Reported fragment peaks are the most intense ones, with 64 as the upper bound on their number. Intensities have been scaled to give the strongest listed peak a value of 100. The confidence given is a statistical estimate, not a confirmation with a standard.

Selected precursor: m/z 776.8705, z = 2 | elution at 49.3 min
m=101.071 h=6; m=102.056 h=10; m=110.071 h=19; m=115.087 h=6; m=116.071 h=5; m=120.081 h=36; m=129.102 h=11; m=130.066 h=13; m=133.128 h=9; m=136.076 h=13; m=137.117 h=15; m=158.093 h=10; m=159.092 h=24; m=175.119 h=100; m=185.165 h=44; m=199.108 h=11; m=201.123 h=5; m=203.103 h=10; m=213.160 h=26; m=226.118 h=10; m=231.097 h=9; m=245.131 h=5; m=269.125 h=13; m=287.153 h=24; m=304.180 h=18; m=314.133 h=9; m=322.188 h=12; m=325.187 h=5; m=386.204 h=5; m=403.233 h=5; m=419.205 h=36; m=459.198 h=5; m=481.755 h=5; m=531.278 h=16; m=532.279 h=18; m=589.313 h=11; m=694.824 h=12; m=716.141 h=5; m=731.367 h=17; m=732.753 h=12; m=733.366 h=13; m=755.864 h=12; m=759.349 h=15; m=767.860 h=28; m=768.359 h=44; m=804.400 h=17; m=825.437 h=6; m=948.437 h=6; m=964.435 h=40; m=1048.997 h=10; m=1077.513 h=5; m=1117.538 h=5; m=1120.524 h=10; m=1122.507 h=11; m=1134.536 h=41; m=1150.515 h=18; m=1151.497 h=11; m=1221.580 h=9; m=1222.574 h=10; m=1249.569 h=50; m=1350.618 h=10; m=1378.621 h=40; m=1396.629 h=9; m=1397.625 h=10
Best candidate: FRDGLC[Carbamidomethyl]AGSWVER, probability 0.99
Modified residues: carbamidomethylation on C6 | Calculated mass: 1551.7252 Da | Precursor error: +0.8 ppm | Organism: Homo sapiens
Assigned peaks: y(1) 175.119, b(11) 1249.569, prec-NH3^2+ 768.359, y(10) 1134.536, b(12) 1378.621, b(9) 964.435, Imm-F 120.081, b(3) 419.205, prec-H2O^2+ 767.860, b(2)-NH3 287.153, Imm-W 159.092, b(10) 1150.515, b(2) 304.180, y(7) 804.400, y(6) 733.366, y(12)-NH3^2+ 694.824, b(5) 589.313, Imm-E 102.056, a(11) M+1 1222.574, y(1)-NH3 158.093, a(11) 1221.580, b(4)-NH3 459.198, y(3) 403.233, y(3)-NH3 386.204, y(9) 1077.513

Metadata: Derived from Homo sapiens. Conditions of this sample: extract: whole proteome; method: triplex SILAC (light/medium/heavy), basic reversed-phase fractionation, Q Exactive; silac mix: light DMSO, medium lenalidomide 1 uM, heavy lenalidomide 10 uM; fraction: 07. Proteins were cut into peptides with trypsin. Fragment ions were generated by HCD.